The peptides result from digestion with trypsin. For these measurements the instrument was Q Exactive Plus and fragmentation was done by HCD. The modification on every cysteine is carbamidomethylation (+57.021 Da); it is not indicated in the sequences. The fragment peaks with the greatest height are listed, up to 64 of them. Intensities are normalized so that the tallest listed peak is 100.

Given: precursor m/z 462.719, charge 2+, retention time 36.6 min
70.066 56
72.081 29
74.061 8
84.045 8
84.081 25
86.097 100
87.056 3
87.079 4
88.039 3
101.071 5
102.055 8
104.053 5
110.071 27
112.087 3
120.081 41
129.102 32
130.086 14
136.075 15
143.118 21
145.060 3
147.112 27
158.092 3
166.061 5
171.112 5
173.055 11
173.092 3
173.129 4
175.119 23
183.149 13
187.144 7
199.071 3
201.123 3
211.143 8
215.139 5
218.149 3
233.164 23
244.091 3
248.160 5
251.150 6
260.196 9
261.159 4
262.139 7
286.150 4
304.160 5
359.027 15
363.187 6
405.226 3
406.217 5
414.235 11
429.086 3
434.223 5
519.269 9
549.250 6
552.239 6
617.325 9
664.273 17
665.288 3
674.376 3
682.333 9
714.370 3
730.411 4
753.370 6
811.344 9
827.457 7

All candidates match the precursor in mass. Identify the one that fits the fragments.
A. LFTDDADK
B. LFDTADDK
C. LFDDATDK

C; LFDDATDK. A count of matched b and y ions gives 5 for A, 6 for B and 8 for C.

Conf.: near certain
Matched peaks: y1 147.11 | y2 262.14 | y3 363.19 | y4 434.22 | y5 549.25 | y6 664.27 | y7 811.34 | b2 261.16 | y1-H2O 129.10 | y1-NH3 130.09 | a2 233.16 | immonium T 74.06 | immonium K-NH3 84.08 | immonium L/I 86.10 | immonium D 88.04 | immonium F 120.08